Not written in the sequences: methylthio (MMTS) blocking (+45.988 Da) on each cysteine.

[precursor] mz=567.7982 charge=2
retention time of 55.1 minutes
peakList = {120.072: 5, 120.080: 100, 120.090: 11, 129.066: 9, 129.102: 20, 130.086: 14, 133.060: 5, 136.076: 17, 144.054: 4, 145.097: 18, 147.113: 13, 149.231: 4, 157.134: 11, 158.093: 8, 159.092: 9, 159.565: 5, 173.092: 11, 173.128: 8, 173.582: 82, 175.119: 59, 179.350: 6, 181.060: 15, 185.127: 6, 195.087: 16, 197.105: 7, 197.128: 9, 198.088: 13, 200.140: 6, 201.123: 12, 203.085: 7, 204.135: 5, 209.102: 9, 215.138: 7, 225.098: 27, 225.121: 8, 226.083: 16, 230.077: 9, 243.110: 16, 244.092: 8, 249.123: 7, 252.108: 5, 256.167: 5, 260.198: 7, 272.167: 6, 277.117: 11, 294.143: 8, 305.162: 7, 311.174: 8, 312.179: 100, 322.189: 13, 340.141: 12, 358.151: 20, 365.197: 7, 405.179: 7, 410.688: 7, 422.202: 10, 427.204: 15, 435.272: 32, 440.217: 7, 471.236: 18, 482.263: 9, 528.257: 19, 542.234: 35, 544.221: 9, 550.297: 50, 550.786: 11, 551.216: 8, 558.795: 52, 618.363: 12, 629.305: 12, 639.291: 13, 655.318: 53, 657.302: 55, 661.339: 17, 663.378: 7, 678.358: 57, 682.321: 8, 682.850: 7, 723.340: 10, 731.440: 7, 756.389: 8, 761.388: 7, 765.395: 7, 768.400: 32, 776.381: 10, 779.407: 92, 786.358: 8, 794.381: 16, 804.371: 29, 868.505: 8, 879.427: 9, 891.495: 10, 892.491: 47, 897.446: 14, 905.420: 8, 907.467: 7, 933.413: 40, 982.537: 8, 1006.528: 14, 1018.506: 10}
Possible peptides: {"QNLTQDLFR": "99%"}
Modifications: none
Theoretical neutral mass: 1133.5829 Da
Error: -0.9 ppm
Intensity explained: 36%
Bonds covered: 8 of 8
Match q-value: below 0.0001
Protein match: 3-hydroxyisobutyryl-CoA hydrolase, mitochondrial (Hibch, Q8QZS1)
Precursor neutral mass: 1133.582 Da
Order not shown by the fragments: none
Labelled peaks:
y1 175.119
y2 322.189
y3 435.272
y4 550.297
y5 678.358
y6 779.407
y7 892.491
y8 1006.528
b2 243.110
y1-NH3 158.093
y2-NH3 305.162
y5-NH3 661.339
y6-H2O 761.388
b2-H2O 225.098
b2-NH3 226.083
b4-NH3 440.217
b6-H2O 682.321
prec-H2O^2 558.795
F immonium 120.080

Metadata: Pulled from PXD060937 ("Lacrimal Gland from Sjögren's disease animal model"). Sample species: Mus musculus. Sample details: material: lacrimal gland; strain: NOR/LtJ (NOD-derived); health: Sjögren's disease model (dry eye); time: 38 weeks of age; extract: urea lysate, S-Trap tryptic digest. Proteins were proteolysed with trypsin. Spectra from Orbitrap Fusion ETD, fragmentation method HCD.